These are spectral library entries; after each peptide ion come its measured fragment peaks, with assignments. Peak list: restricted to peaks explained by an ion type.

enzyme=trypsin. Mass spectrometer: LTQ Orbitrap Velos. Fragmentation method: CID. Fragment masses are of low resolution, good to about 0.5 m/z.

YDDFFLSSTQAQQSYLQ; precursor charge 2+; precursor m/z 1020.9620
541.12:0.112 "b4"
620.26:0.115 "y5-H2O"
638.26:0.239 "y5"
688.24:0.267 "b5"
766.37:0.209 "y6"
767.41:0.135 "y6 iso1"
801.20:0.589 "b6"
802.33:0.241 "b6 iso1"
837.40:0.632 "y7"
838.43:0.176 "y7 iso1"
870.38:0.193 "b7-H2O"
888.34:0.372 "b7"
889.35:0.135 "b7 iso1"
965.28:0.318 "y8"
975.46:0.175 "b8"
976.46:0.109 "b8 iso1"
1066.36:0.368 "y9"
1067.45:0.194 "y9 iso1"
1076.50:0.130 "b9"
1153.56:0.520 "y10"
1154.49:0.285 "y10 iso1"
1204.51:0.757 "b10"
1205.49:0.340 "b10 iso1"
1240.53:1.000 "y11"
1241.52:0.344 "y11 iso1"
1257.51:0.097 "b11-H2O"
1258.57:0.100 "b11-NH3"
1275.50:0.224 "b11"
1276.56:0.118 "b11 iso1"
1353.68:0.437 "y12"
1354.69:0.200 "y12 iso1"
1403.59:0.285 "b12"
1404.59:0.163 "b12 iso1"
1500.67:0.153 "y13"
1501.79:0.128 "y13 iso1"
1531.61:0.099 "b13"
Assignment confidence: 99%

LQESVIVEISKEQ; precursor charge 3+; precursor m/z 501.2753
302.70:0.134 "y5^2"
367.19:0.089 "y6^2"
385.30:0.260 "b7^2"
404.22:0.308 "y3"
416.82:0.285 "y7^2"
449.71:0.242 "b8^2"
491.29:1.000 "y4"
492.33:0.147 "y4 iso1"
506.43:0.125 "b9^2"
539.34:0.048 "b5-H2O"
549.95:0.335 "b10^2"
557.35:0.163 "b5"
604.35:0.545 "y5"
605.41:0.082 "y5 iso1"
652.40:0.107 "b6-H2O"
670.43:0.410 "b6"
671.38:0.088 "b6 iso1"
678.22:0.191 "b12^2"
733.41:0.292 "y6"
734.35:0.048 "y6 iso1"
751.44:0.041 "b7-H2O"
769.42:0.198 "b7"
770.50:0.067 "b7 iso1"
832.48:0.039 "y7"
880.48:0.043 "b8-H2O"
898.44:0.338 "b8"
899.55:0.082 "b8 iso1"
Assignment confidence: 99%